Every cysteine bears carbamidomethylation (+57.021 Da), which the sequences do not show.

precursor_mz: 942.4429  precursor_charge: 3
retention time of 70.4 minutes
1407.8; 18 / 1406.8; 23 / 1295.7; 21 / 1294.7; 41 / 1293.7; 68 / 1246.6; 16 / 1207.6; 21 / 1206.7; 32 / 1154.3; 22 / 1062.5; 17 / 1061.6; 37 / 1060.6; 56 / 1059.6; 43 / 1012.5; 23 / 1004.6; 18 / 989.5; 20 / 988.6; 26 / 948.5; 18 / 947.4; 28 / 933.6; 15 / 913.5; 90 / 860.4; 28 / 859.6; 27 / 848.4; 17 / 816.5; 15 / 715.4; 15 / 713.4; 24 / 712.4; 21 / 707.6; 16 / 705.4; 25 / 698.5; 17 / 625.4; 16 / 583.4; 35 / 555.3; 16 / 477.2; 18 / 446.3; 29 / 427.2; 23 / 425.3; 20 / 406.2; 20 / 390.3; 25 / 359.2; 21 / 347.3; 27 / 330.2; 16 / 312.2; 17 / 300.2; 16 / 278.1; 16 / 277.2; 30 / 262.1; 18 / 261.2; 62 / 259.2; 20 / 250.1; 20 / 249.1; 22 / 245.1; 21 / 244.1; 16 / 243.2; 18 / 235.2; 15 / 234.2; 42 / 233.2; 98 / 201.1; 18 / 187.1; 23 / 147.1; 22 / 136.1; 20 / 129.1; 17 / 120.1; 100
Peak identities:
mz,ion
147.1,y1 +K
234.2,y2 +S
347.3,y3 +I
446.3,y4 +V
583.4,y5 +H
712.4,y6 +E
859.6,y7 +F
988.6,y8 +E
1059.6,y9 +A
1206.7,y10 +F
1293.7,y11 +S
1406.8,y12 +L
947.4,y16^2
1004.6,y17^2 +D
1154.3,y20^2 +ADL
261.2,b2 +IF
390.3,b3 +E
705.4,b6 +EAD
933.6,b8 +LD
129.1,y1-18
330.2,y3-17
243.2,b2-18
233.2,a2
120.1,Imm-F
989.5,y8 13C
1207.6,y10 13C
1294.7,y11 13C
1407.8,y12 13C
Candidate peptides:
1) IFEEADLDEDNQLSFAEFEHVISK	almost certain, 99%
Elemental formula: C126H185N29O45; Calculated monoisotopic mass: 2824.3079 Da; Mass error: -0.4 ppm; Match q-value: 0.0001; From protein: EF-hand domain-containing protein (A0A913Y5A9); Position in protein: 150-173; Protein's organism: Exaiptasia diaphana; Measured neutral mass: 2824.307 Da; Stretches of unproven order: I1-F2, A5-D6, E9-Q12

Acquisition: Taxon: Exaiptasia diaphana. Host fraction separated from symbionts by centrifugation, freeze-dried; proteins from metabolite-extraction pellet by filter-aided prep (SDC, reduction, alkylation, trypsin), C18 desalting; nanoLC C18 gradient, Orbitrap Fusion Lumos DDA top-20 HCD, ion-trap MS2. The sample: material: host tissue fraction (symbionts removed). Digested with trypsin. Precursors were fragmented using HCD; instrument: Orbitrap Fusion Lumos. Fragment masses are of low resolution, good to about 0.5 m/z.